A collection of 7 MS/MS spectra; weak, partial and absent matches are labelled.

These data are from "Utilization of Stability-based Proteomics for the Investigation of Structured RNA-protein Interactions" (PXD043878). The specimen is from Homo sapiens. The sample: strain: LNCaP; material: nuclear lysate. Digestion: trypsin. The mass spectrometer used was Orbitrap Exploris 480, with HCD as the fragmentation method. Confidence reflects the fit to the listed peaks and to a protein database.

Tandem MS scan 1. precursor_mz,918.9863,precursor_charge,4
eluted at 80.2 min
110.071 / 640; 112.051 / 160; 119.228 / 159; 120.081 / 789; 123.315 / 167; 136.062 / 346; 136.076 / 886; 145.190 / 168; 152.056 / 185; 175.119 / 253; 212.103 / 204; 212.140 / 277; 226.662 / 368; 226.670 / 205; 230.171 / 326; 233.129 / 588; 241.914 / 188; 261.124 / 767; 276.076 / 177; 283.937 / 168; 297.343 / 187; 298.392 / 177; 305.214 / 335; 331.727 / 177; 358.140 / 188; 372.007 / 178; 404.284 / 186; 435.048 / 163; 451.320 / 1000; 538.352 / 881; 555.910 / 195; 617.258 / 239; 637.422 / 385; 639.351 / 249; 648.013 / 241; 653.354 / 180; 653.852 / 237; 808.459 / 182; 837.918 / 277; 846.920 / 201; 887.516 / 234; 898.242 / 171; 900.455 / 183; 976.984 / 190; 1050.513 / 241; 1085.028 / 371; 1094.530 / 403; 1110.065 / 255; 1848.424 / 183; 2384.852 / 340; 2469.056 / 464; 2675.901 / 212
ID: (tmtpro)-VN(deam)GELRQEGETSSM(ox)IFSIPYIISYVSK(tmtpro)
Assignment confidence: medium
Measured neutral mass: 3671.916 Da
Peaks accounted for:
mz,ion
120.08,imm F
136.08,imm Y
305.21,intact tag
404.28,b1+
451.32,y1+
538.35,y2+
637.42,y3+
837.92,b13-H2O++
846.92,b13++
887.52,y5+
976.98,b15++
1050.51,b16++
1085.03,b17-H2O++

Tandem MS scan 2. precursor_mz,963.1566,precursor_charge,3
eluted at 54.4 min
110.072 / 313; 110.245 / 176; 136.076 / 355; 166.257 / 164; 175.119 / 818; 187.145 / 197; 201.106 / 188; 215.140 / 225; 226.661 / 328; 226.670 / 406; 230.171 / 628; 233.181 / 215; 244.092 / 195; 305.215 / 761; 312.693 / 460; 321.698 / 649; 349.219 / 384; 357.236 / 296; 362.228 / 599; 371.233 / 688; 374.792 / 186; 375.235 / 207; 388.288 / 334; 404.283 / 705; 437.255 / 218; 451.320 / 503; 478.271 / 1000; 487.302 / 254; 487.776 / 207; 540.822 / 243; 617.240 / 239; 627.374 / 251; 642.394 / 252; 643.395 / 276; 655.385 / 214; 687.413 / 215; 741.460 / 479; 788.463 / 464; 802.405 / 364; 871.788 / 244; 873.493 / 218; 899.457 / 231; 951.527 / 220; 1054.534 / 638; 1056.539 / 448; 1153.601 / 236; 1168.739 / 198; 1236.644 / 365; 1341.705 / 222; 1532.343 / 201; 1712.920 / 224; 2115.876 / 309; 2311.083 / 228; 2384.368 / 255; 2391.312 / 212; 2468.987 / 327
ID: (tmtpro)-VHTVMTLEQQDM(ox)VCYTAQTLVR picked at isotope +1
Assignment confidence: low
Not ruled out: (tmtpro)-VHTVM(ox)TLEQQDMVCYTAQTLVR picked at isotope +1, very low; (tmtpro)-VHTVM(ox)TLEQ(deam)QDMVCYTAQTLVR, very low; (tmtpro)-VHTVM(ox)TLEQQ(deam)DMVCYTAQTLVR, very low
Source protein: Interleukin enhancer-binding factor 2 (ILF2, Q12905)
Measured neutral mass: 2886.448 Da (M+1 peak)
Peaks accounted for (first sequence):
mz,ion
110.07,imm H
136.08,imm Y
175.12,y1+
187.15,int(TL-CO)
215.14,int(TL)
244.09,int(QD)
305.22,intact tag
312.69,b3-H2O++
321.70,b3++
362.23,b4-H2O++
371.23,b4++
404.28,b1+
478.27,b6-H2O++
642.39,b3+
643.40,b3+ isotope
687.41,y6+
741.46,b4+
788.46,y7+
951.53,y8+
1054.53,y9+
1153.60,y10+
1236.64,y11-CH4SO+

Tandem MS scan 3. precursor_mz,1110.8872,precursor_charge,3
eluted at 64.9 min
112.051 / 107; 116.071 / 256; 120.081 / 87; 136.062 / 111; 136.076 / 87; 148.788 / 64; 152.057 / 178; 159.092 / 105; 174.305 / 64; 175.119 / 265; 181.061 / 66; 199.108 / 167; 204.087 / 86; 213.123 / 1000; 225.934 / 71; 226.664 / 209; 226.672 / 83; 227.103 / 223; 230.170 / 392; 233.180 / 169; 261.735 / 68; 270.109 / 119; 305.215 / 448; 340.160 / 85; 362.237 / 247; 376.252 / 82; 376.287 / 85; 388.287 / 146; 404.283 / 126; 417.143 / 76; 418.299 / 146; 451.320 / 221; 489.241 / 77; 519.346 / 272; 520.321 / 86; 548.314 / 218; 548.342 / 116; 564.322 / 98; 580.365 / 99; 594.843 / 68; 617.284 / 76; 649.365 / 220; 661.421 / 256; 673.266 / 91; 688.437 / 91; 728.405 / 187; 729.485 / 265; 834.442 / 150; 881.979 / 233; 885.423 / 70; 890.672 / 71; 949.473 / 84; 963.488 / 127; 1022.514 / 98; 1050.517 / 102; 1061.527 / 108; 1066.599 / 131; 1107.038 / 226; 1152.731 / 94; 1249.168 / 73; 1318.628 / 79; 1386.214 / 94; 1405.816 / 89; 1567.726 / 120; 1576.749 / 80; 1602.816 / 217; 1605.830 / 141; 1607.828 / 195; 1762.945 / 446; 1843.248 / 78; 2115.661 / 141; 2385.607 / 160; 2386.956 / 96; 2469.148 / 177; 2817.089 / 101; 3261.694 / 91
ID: (tmtpro)-GWTGQESLSDSDPEMWELLQREK(tmtpro) picked at isotope +1
Assignment confidence: fairly high
PTMs: a TMTpro tag on the N-terminus and a TMTpro tag on K23
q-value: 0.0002
Source protein: Serine hydroxymethyltransferase, mitochondrial (SHMT2, P34897)
Measured neutral mass: 3329.640 Da (M+1 peak)
Peaks accounted for:
mz,ion
159.09,imm W
305.22,intact tag
362.24,b1+
451.32,y1+
520.32,a2+
548.31,b2+
580.37,y2+
649.37,b3+
673.27,int(PEMWE)
834.44,b5+
881.98,y11++
963.49,b6+
1050.52,b7+
1405.82,y8+
1567.73,b12+
1762.95,y11+

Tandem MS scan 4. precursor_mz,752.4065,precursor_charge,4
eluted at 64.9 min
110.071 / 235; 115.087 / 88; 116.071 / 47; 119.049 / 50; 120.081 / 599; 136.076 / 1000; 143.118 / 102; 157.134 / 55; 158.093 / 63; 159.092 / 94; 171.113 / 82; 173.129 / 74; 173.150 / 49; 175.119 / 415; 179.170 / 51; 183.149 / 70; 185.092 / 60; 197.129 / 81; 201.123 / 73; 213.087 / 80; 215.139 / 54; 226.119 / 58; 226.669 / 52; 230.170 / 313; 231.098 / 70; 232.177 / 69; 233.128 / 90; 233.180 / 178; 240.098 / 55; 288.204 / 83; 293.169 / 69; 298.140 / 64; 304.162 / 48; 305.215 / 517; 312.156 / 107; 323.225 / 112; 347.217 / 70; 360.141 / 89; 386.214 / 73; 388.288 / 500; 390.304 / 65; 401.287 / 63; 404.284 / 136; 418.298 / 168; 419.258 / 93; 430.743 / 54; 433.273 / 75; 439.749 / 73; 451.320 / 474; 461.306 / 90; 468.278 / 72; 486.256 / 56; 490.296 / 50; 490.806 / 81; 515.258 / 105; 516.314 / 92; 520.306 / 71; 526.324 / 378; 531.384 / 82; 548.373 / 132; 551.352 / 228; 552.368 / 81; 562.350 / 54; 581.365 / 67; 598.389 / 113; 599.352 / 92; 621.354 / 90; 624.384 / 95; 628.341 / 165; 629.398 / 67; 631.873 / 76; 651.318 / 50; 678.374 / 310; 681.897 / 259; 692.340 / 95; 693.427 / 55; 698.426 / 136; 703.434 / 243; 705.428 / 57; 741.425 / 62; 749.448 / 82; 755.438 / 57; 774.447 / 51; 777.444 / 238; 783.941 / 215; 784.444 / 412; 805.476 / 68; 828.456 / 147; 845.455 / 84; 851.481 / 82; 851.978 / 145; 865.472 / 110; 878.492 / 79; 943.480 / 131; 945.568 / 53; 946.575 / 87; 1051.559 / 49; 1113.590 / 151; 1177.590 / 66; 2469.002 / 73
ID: (tmtpro)-NEK(tmtpro)APVDFGYVGIDSILEQM(ox)R picked at isotope +1
Assignment confidence: high
PTMs: a TMTpro tag on the N-terminus, a TMTpro tag on K3 and oxidation on M20
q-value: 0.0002
Source protein: Septin-9 (SEPTIN9, Q9UHD8)
Measured neutral mass: 3005.597 Da (M+1 peak)
Peaks accounted for:
mz,ion
120.08,imm F
136.08,imm Y
158.09,y1-NH3+
175.12,y1+
305.22,intact tag
312.16,int(PVD)
386.21,y3-CH4SO+
419.26,b1+
490.81,b3++
515.26,y4-CH4SO+
520.31,a2+
526.32,b4++
624.38,b6++
628.34,y5-CH4SO+
681.90,b7++
692.34,y5+
741.43,y6-CH4SO+
755.44,b8++
783.94,b9++
784.44,b9++ isotope
828.46,y7-CH4SO+
865.47,b10++
943.48,y8-CH4SO+
1113.59,y10-CH4SO+
1177.59,y10+

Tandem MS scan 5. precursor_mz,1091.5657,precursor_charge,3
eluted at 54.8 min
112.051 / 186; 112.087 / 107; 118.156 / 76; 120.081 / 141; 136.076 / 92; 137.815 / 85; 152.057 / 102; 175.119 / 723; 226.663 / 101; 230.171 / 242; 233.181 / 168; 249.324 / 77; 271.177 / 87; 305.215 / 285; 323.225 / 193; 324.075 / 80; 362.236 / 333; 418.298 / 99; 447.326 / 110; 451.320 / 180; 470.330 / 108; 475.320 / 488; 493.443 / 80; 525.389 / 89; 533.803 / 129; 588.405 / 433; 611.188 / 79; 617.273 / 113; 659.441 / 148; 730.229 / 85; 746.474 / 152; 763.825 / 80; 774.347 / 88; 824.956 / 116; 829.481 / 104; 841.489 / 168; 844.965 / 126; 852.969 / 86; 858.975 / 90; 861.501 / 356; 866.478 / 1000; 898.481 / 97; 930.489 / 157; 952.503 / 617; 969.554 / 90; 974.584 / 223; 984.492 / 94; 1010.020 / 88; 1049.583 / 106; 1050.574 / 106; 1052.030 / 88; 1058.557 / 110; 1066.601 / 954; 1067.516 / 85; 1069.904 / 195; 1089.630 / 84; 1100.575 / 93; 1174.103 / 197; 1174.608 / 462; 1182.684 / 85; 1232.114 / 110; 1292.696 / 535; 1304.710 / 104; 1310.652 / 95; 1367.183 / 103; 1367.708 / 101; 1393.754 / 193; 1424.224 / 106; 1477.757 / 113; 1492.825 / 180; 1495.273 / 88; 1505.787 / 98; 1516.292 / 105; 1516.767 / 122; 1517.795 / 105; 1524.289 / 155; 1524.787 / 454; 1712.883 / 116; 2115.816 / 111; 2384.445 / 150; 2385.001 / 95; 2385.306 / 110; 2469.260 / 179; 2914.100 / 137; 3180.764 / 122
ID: (tmtpro)-GLLASDLNTDGDM(ox)RVTPEPGAGPTQGLLR picked at isotope +1
Assignment confidence: medium
Not ruled out: (tmtpro)-GLLASDLN(deam)TDGDM(ox)RVTPEPGAGPTQGLLR, very low
Either deamidation, or the instrument picked a heavier isotope.
Source protein: Transcriptional repressor p66-alpha (GATAD2A, Q86YP4)
Measured neutral mass: 3271.675 Da (M+1 peak)
Peaks accounted for (first sequence):
mz,ion
112.09,imm R-NH3
175.12,y1+
271.18,y2-NH3+
305.22,intact tag
362.24,b1+
447.33,a2+
475.32,b2+
533.80,y11++
588.41,b3+
659.44,b4+
746.47,b5+
824.96,y16++
841.49,y8+
861.50,b6+
866.48,y17-CH4SO++
898.48,y17++
969.55,y10+
974.58,b7+
1049.58,y11-NH3+
1066.60,y11+
1069.90,p-CH4SO+++
1292.70,y13+
1304.71,b10+
1393.75,y14+
1492.83,y15+

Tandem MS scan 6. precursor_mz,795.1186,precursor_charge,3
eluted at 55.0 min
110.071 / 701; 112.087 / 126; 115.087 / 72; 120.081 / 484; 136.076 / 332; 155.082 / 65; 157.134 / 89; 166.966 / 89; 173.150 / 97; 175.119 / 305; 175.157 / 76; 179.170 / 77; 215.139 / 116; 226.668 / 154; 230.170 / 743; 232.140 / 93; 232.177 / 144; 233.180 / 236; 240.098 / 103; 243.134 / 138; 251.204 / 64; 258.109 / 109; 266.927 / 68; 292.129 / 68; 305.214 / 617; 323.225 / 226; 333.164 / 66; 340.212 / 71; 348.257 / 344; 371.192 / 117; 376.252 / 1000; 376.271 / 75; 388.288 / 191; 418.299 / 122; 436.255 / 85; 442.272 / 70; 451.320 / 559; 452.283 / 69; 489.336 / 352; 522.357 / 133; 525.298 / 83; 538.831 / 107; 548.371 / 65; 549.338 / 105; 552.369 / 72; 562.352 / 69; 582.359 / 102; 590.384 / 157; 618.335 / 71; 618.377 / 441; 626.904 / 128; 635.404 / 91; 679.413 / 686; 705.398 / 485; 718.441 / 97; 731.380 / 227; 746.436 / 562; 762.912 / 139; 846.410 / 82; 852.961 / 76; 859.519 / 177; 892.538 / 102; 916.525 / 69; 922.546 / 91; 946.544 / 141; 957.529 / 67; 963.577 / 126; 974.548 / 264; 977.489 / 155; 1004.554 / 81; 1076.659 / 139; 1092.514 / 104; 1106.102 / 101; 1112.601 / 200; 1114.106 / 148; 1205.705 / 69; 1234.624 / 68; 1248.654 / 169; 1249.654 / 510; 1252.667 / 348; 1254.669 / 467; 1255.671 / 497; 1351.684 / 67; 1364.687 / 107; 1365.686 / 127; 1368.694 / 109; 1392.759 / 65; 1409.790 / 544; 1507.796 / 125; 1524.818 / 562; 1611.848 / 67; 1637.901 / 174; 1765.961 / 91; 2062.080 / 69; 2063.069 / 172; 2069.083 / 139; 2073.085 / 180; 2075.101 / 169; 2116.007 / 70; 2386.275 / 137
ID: (tmtpro)-ALEQLN(deam)GFELAGRPMK(tmtpro)
Assignment confidence: high
PTMs: a TMTpro tag on the N-terminus, deamidation on N6 and a TMTpro tag on K16
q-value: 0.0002
Source protein: RNA-binding protein 39 (RBM39, Q14498)
Measured neutral mass: 2382.334 Da
Peaks accounted for:
mz,ion
112.09,imm R-NH3
120.08,imm F
215.14,int(LE-CO)
240.10,int(EQ-H2O)
243.13,int(LE)
258.11,int(EQ)
305.21,intact tag
340.21,y3++
348.26,a1+
371.19,int(LEQ)
376.25,b1+
451.32,y1+
489.34,b2+
538.83,y7++
582.36,y2+
590.38,a3+
618.38,b3+
679.41,y3+
705.40,y10++
718.44,a4+
746.44,b4+
762.91,y11++
852.96,b13++
859.52,b5+
892.54,y5+
946.54,y6-NH3+
957.53,b6-NH3+
963.58,y6+
974.55,b6+
1004.55,y15++
1076.66,y7+
1205.71,y8+
1392.76,y10-NH3+
1409.79,y10+
1507.80,y11-NH3+
1524.82,y11+
1637.90,y12+
1765.96,y13+

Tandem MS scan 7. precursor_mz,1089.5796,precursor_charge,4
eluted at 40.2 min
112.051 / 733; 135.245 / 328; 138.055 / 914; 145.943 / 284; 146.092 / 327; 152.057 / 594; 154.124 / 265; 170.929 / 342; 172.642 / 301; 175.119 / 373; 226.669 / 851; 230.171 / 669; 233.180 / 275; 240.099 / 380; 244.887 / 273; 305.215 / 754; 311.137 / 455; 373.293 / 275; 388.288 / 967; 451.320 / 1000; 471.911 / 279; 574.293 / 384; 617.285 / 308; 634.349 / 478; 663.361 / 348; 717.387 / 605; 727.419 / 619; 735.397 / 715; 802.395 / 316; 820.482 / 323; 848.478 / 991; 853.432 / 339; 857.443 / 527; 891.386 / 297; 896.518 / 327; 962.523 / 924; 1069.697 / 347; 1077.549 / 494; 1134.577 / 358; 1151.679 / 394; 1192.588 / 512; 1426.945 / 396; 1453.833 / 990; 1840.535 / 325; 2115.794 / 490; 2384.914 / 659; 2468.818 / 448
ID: (tmtpro)-NTNTINN(deam)GTQQQAQSM(ox)TTTIK(tmtpro)PGDDWK(tmtpro)K(tmtpro) picked at isotope +1
Assignment confidence: fairly high
PTMs: a TMTpro tag on the N-terminus, deamidation on N7, oxidation on M16, a TMTpro tag on K21, a TMTpro tag on K27 and a TMTpro tag on K28
Source protein: Probable ATP-dependent RNA helicase DDX6 (DDX6, P26196)
Measured neutral mass: 4354.289 Da (M+1 peak)
Peaks accounted for:
mz,ion
305.22,intact tag
451.32,y1+
634.35,b3+
717.39,b4-H2O+
727.42,y7++
735.40,b4+
820.48,a5+
848.48,b5+
962.52,b6+
1069.70,y3+
1077.55,b7+
1134.58,b8+
1151.68,y12++
1453.83,y7+